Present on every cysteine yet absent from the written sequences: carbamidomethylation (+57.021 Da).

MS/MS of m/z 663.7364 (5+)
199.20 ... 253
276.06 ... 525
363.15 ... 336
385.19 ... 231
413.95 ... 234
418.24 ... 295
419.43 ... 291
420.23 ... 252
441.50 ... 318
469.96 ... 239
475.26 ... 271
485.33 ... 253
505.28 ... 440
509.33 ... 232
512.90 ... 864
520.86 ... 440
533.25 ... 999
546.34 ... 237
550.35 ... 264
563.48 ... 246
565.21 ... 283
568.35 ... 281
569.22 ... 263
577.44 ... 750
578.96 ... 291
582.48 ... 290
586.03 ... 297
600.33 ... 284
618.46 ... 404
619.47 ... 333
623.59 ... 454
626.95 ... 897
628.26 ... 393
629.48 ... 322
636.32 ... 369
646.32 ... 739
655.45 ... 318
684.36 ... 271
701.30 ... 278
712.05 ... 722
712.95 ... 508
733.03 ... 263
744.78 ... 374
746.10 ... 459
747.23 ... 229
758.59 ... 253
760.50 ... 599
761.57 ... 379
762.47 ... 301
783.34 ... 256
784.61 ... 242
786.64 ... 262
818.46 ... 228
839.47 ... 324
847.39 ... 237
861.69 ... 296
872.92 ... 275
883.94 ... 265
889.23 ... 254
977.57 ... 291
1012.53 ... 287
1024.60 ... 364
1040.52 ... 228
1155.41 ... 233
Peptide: VGEPNGFVSAPVHASVSGTVVAVEERPHASGDR
Estimated confidence: good
Alternatives: -
Mods: none; Calculated mass: 3313.6440 Da; Precursor mass error: +0.5 ppm; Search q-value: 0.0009; Residues the ladder does not order: V1-F7, S9-A10, P11-H13, A14-V16, T19-V20, V21-A22, E25-H28, A29-R33
Marked peaks: 505.28 y5, 512.90 y9 2+, 577.44 y10 2+, 626.95 y11 2+, 646.32 b13 2+, 684.36 b7-NH3, 701.30 b7, 712.05 y13 2+, 783.34 b8-NH3, 786.64 y23 3+, 818.46 b17 2+, 839.47 y25 3+, 847.39 b18 2+, 883.94 y17 2+, 1012.53 y20 2+, 1024.60 y9

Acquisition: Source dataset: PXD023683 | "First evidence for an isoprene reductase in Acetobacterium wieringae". Pooled cell aggregates bead-beaten, 30 kDa filter washed, FASP with DTT/iodoacetamide and trypsin; nanoLC C18 30 min gradient, Orbitrap Fusion Lumos positive ESI data-dependent acquisition, label-free. Recorded for this sample: organism: enrichment culture (Acetobacterium wieringae and Comamonas sp.); material: cells; medium: H2/bicarbonate minimal medium; treatment: isoprene; time: 10 days. The digesting enzyme was trypsin. The peptide ions were fragmented by HCD; the mass spectrometer was Orbitrap Fusion Lumos. Low-resolution MS/MS; allow 0.5 m/z on fragment masses.